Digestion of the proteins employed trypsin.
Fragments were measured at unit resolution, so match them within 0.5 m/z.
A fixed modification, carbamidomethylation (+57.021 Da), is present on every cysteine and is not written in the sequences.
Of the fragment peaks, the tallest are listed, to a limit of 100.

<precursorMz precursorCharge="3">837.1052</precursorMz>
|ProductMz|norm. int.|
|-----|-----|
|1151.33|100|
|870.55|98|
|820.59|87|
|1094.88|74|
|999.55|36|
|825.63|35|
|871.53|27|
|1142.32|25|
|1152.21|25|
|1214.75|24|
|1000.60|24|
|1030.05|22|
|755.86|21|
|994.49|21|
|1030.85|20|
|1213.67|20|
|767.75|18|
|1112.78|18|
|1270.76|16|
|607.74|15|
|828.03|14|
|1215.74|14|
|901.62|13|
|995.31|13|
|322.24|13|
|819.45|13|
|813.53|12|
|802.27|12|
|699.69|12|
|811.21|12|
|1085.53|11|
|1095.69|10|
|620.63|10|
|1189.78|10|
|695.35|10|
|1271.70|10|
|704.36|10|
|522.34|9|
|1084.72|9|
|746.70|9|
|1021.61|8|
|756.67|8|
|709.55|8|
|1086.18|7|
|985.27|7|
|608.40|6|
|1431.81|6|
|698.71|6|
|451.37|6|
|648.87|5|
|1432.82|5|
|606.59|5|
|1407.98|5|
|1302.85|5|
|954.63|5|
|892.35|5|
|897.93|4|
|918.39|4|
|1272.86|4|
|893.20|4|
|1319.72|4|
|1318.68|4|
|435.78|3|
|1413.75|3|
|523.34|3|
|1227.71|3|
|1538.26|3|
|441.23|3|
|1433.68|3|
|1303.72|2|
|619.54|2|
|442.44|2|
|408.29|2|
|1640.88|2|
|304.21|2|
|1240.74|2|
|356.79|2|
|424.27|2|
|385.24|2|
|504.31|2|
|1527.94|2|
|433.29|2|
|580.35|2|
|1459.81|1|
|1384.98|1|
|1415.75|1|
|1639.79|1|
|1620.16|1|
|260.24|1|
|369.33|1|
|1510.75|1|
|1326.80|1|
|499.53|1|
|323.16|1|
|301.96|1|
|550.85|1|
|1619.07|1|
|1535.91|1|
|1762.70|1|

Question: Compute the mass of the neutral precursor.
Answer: It comes to 2508.294 Da, via (m/z − 1.00728) × 3.

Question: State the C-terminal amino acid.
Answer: Arginine, written R.

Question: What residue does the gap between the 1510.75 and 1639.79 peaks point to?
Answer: Between the peaks lies a gap of 129.04, matching glutamate (E), for which the residue mass is 129.04.

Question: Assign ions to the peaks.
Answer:
369.33	y3 +ALR[Label:13C(6)15N(4)]
870.55	y8
435.78	y8^2
999.55	y9 +E
1112.78	y10 +I
1213.67	y11 +T
607.74	y11^2
1270.76	y12 +G
704.36	y13^2 +H
901.62	y16^2 +EK[Label:13C(6)15N(2)]E
994.49	y17^2 +W
1030.05	y18^2 +A
1094.88	y19^2 +E
1151.33	y20^2 +I
767.75	y20^3
813.53	y21^3 +H
322.24	b3 +AHI
522.34	b5 +EA
620.63	b10^2
648.87	b11^2 +G
699.69	b12^2 +T
1510.75	b13 +I
755.86	b13^2
1639.79	b14 +E
820.59	b14^2
897.93	b16^2 +PG
828.03	y15-H2O^2
1142.32	y20-H2O^2
819.45	b7-H2O
1085.53	b9-NH3
523.34	b5 isotope
871.53	y8 isotope
1000.60	y9 isotope
1271.70	y12 isotope

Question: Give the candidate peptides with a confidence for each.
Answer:
1) AHIEAWEK[Label:13C(6)15N(2)]EHGTIEPGTFVALR[Label:13C(6)15N(4)] | 99%

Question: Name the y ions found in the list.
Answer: y3, y8, y9, y10, y11, y12, y13, y16, y17, y18, y19, y20 and y21.

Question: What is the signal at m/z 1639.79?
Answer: The annotation at m/z 1639.79 is b14, which stands for the first 14 residues (AHIEAWEKEHGTIE), charge 1+.

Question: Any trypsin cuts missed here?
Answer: No site was missed.

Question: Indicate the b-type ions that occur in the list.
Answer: b3, b5, b10, b11, b12, b13, b14 and b16.